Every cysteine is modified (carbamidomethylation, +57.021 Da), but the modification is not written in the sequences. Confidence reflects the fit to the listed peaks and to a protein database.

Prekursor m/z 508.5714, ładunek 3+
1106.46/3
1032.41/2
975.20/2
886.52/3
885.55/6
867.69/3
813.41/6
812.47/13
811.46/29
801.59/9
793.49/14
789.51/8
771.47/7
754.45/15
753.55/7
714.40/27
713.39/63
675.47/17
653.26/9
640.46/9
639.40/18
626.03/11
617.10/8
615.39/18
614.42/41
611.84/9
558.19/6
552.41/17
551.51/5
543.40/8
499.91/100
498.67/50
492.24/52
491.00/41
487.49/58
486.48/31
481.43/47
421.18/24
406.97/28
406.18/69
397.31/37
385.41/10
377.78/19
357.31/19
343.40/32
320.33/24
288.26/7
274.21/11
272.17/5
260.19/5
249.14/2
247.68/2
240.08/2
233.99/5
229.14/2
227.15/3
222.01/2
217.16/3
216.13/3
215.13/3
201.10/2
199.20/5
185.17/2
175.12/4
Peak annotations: {"175.12": "y1+", "274.21": "y2+", "421.18": "y3+", "492.24": "y4+", "639.40": "y5+", "320.33": "y5++", "754.45": "y6+", "377.78": "y6++", "811.46": "y7+", "406.18": "y7++", "614.42": "b5+", "713.39": "b6+", "357.31": "b6++", "885.55": "b8+", "1032.41": "b9+", "552.41": "b10++", "626.03": "b11++", "675.47": "b12++", "397.31": "y7-H2O++", "543.40": "b10-H2O++", "617.10": "b11-H2O++", "615.39": "b5+ iso1", "640.46": "y5+ iso1", "714.40": "b6+ iso1", "812.47": "y7+ iso1", "886.52": "b8+ iso1"}
Sequence: FHSEIVGDM[+15.9949]AM[+15.9949]VR
Probability correct: 0.99
Modified residues: oxidation on M9 and oxidation on M11; Formula: C64H102N18O21S2; Theoretical neutral mass: 1522.6908 Da; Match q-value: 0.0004; Measured neutral mass: 1522.692 Da; Residues whose order the peaks leave open: F1-I5

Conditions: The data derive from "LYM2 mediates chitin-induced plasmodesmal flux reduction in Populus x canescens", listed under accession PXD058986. The specimen is from Populus tremula x Populus alba. Experimental condition: strain: INRA 717-1B4; material: leaf; extract: chitin bead affinity pull-down, SDS-PAGE gel slice in-gel tryptic digest. Digestion protease: trypsin. Instrument | LTQ Orbitrap Velos. Fragments were measured at unit resolution, so match them within 0.5 m/z.